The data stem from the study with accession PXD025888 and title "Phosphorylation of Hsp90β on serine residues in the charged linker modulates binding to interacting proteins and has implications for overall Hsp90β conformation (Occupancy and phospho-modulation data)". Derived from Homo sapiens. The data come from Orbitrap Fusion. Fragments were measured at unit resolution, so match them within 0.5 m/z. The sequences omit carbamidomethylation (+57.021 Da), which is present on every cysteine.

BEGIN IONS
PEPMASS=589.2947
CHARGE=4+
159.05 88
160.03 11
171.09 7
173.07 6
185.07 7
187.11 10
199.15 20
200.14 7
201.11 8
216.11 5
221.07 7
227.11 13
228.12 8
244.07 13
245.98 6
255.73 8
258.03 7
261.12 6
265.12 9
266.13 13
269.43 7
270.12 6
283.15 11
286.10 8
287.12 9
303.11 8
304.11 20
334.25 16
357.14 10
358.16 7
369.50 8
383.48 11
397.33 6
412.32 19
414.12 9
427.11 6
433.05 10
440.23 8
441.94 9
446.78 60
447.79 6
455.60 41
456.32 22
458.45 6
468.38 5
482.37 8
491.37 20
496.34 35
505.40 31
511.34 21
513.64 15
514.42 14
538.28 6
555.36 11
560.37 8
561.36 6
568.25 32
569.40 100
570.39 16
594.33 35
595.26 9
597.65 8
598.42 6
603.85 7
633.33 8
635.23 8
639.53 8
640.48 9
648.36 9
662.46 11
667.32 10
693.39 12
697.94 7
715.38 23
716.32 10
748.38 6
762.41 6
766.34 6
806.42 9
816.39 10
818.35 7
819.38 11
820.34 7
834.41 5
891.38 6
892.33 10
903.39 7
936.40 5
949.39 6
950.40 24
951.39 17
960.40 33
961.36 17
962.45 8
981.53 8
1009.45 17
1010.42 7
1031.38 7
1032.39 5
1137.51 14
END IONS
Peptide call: HR(+10.01)PHEVGSVQWAGSTFGPMQK(+8.01)
Assignment confidence: 99%
Elemental formula: C91[13C]12H154N26[15N]6O29S | Monoisotopic mass: 2353.1505 Da | Intensity explained: 48% | Cleavages seen: 17 of 20 | Order not shown by the fragments: H1-R2, V6-G7, Q20-K21
Matched peaks:
283.15  y2
414.12  y3
511.34  y4
568.25  y5
715.38  y6
816.39  y7
903.39  y8
960.40  y9
1031.38  y10
304.11  b2
201.11  b3^2+
538.28  b4
667.32  b5
334.25  b5^2+
412.32  b7^2+
455.60  b8^2+
1009.45  b9
505.40  b9^2+
1137.51  b10
569.40  b10^2+
662.46  b11^2+
697.94  b12^2+
265.12  y2-18
266.13  y2-17
286.10  b2-18
287.12  b2-17
748.38  b6-18
892.33  b8-18
560.37  b10-18^2+
159.05  imm(W)
716.32  y6 isotope
961.36  y9 isotope
1010.42  b9 isotope
1032.39  y10 isotope